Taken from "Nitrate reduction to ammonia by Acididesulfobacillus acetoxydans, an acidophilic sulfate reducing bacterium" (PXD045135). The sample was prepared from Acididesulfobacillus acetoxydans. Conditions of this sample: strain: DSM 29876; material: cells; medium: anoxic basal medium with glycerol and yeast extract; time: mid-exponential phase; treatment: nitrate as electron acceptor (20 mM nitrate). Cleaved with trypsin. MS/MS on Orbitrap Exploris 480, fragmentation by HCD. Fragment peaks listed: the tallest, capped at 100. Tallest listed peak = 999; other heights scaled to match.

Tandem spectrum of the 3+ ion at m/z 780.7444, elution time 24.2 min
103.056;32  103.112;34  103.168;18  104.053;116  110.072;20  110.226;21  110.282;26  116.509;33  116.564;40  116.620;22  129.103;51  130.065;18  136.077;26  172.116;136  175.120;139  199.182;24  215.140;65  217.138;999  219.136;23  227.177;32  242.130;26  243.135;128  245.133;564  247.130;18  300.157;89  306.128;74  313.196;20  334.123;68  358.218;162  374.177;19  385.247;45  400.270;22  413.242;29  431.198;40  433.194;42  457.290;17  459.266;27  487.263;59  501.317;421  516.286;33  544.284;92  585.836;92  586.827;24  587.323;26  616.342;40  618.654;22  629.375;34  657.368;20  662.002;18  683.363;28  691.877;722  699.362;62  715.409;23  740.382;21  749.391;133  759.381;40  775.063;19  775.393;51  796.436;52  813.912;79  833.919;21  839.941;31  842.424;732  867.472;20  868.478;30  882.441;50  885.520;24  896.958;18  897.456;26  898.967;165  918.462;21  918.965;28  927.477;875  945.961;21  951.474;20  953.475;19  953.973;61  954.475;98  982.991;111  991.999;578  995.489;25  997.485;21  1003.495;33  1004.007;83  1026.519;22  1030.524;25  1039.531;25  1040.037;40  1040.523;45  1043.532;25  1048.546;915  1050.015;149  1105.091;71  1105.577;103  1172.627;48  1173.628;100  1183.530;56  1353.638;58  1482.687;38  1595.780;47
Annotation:
217.138,a2
1048.546,y19^2
927.477,y17^2
842.424,y15^2
691.877,y12^2
991.999,y18^2
245.133,b2
501.317,y4
898.967,y16^2
358.218,b3
175.120,y1
749.391,y13^2
243.135,int LE
104.053,imm M
982.991,y18-H2O^2
585.836,y10^2
544.284,b5
300.157,int LEG
813.912,y14^2
1105.091,y20^2
215.140,int LE-CO
699.362,y19^3
487.263,b4
775.393,parent-NH3^3+i
616.342,y5
1040.037,y19-H2O^2+i
629.375,a6
516.286,a5
227.177,int IL
413.242,int ILEG
683.363,y12-NH3^2
918.965,y17-NH3^2
459.266,a4
1039.531,y19-H2O^2
885.520,y8
199.182,int IL-CO
715.409,y6
400.270,y3
740.382,y13-H2O^2
657.368,b6
775.063,parent-NH3^3
Rank 1: MILEGIGEDPDREGLVDTPKR 90%
Modified residues: none
Formula: C99H166N28O35S
Calculated mass: 2339.1791 Da
Error: +13.8 ppm
Share of listed intensity explained: 77%
Bonds covered: 16 of 20
Source protein: GTP cyclohydrolase 1 (folE, A0A8S0WFR2)
Position in protein: 12-32
Taxon: Acididesulfobacillus acetoxydans
Residues whose order the peaks leave open: P10-D11, R12-E13, G14-L15, P19-K20
Looks chimeric with: M[Oxidation]WVNDYNNLPAHAPFGGYKK [z=3] - b2 334.123, b3 433.194, y7 796.436, y8 867.472, y11 1172.627